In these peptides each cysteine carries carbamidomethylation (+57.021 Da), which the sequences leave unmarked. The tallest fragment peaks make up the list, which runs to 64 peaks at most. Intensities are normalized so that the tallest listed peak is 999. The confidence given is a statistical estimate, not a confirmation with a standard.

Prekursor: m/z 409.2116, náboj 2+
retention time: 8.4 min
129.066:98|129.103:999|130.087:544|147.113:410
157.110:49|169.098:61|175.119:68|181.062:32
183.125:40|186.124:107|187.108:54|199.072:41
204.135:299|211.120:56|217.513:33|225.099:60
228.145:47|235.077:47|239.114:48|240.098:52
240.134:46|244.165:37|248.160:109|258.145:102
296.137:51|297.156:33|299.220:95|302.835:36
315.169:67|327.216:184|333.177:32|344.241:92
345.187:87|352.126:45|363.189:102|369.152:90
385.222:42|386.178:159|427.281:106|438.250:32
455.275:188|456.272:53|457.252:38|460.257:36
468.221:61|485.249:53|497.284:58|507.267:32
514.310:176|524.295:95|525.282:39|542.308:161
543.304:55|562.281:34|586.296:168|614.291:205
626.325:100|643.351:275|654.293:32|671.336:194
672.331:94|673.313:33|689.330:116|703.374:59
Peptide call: NDRVEGK
Reliability: secure, 99%
Monoisotopic mass: 816.4090 Da | Species: Proteus mirabilis | Residues the ladder does not order: D2-R3
Peak annotations: 129.103 -> y_1-18, 130.087 -> y_1-17, 147.113 -> y_1, 204.135 -> y_2, 614.291 -> b_5, 586.296 -> a_5, 386.178 -> b_3, 186.124 -> y_2-18, 369.152 -> b_3-17, 315.169 -> y_3-18, 468.221 -> b_4-17, 703.374 -> y_6, 187.108 -> y_2-17, 485.249 -> b_4, 385.222 -> internal RVE, 457.252 -> a_4, 333.177 -> y_3
Apparently also in the isolation window: RAVQSEK (2+), giving 228.145 -> b_2, 327.216 -> b_3, 363.189 -> y_3, 455.275 -> b_4, 542.308 -> b_5

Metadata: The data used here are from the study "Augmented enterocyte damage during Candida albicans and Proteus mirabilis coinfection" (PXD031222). The study's record names Candida albicans and Proteus mirabilis HI4320. Experimental condition: strain: HI4320; medium: KBM cell culture medium; treatment: none (unconditioned medium); time: 5 h. The sample was digested using trypsin. These spectra were measured on Q Exactive HF.